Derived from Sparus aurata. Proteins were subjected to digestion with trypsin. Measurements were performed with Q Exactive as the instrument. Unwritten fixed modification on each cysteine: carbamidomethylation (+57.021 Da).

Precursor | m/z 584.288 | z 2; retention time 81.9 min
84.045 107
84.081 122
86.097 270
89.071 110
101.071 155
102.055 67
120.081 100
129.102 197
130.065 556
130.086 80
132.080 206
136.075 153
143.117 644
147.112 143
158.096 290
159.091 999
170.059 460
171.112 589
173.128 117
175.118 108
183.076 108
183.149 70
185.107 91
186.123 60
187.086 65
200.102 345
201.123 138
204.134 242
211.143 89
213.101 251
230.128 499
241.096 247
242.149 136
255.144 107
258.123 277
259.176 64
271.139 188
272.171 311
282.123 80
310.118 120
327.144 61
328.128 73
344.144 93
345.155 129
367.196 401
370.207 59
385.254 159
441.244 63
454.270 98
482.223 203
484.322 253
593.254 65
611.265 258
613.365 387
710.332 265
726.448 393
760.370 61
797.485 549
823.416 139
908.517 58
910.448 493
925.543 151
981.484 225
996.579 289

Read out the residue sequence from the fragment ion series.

The neutral mass calculated from the precursor m/z 584.288 and charge 2+ is 1166.561 Da.

Here is the y series, read from the C-terminus and starting from water plus a proton (19.018):
y1 147.112: +128.094 = K
y2 204.134: +57.022 = G
y3 367.196: +163.062 = Y
y4 482.223: +115.027 = D
y5 611.265: +129.042 = E
y6 710.332: +99.067 = V
y7 823.416: +113.084 = L/I
y8 910.448: +87.032 = S
y9 981.484: +71.036 = A
From the final y ion to the full peptide (MH+): 186.08 = W

b-ion series, N-terminus onward, starting at 1.007 (a proton):
b2 258.123: +257.116 = a mass that would fit A + W, or E + Q
b3 345.155: +87.032 = S

Calculated mass 1166.561 Da; matched peptide WASLVEDYGK. The masses do not tell L from I, so that choice is not read from the ladders.

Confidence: 99%
Annotation:
mz,ion
84.045,imm. E-H2O
84.081,imm. K-NH3
86.097,imm. L/I
102.055,imm. E
129.102,y1-H2O
130.086,y1-NH3
136.075,imm. Y
147.112,y1
159.091,imm. W
186.123,y2-H2O
204.134,y2
230.128,a2
258.123,b2
327.144,b3-H2O
344.144,int. VED
345.155,b3
367.196,y3
482.223,y4
593.254,y5-H2O
611.265,y5
710.332,y6
823.416,y7
910.448,y8
981.484,y9
Likely interfering peptide: AVAQALEVIPR (2+, m/z 583.85): b2 171.112, y1 175.118, b3 242.149, y2 272.171, b4 370.207, y3 385.254, b5 441.244, y4 484.322, y5 613.365, y6 726.448, y7 797.485, y8 925.543, y9 996.579